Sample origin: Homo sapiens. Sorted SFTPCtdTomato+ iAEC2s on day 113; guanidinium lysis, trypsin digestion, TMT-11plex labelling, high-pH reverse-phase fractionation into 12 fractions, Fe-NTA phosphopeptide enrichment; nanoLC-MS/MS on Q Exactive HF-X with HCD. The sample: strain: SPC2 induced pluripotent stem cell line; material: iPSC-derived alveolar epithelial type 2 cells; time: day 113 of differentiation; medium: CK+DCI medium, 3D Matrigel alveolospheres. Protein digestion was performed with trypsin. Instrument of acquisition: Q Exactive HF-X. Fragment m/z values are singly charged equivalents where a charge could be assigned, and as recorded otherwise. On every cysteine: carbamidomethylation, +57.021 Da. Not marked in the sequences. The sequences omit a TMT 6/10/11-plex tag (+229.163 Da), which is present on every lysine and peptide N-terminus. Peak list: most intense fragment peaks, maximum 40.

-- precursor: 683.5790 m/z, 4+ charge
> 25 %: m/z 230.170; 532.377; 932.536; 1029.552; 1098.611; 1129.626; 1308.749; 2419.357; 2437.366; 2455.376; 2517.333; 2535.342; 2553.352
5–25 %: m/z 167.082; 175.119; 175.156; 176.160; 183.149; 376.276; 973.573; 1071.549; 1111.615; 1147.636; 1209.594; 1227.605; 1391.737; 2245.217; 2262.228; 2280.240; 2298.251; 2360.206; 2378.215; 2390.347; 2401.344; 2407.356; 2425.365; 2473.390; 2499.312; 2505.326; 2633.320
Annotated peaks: 376.276 = y1 +K | 532.377 = y2 +R | 932.536 = y6 | 1071.549 = b5 | 1098.611 = y8-H3PO4 | 1308.749 = y10-H3PO4 | 973.573 = b5-H3PO4 | 1227.605 = b7-H3PO4 | 230.170 = intact tag
Top candidate: TS(+79.97)SKESS(+79.97)PIPS(+79.97)PTSDRK
Reliability: very weak, 30%
Also possible: TSS(+79.97)KESS(+79.97)PIPS(+79.97)PTSDRK [very weak, 20%]; T(+79.97)SSKESS(+79.97)PIPS(+79.97)PTSDRK [very weak, 10%]; anything else [weak, 40%]
Localization is not certain.
Measured neutral mass: 2730.287 Da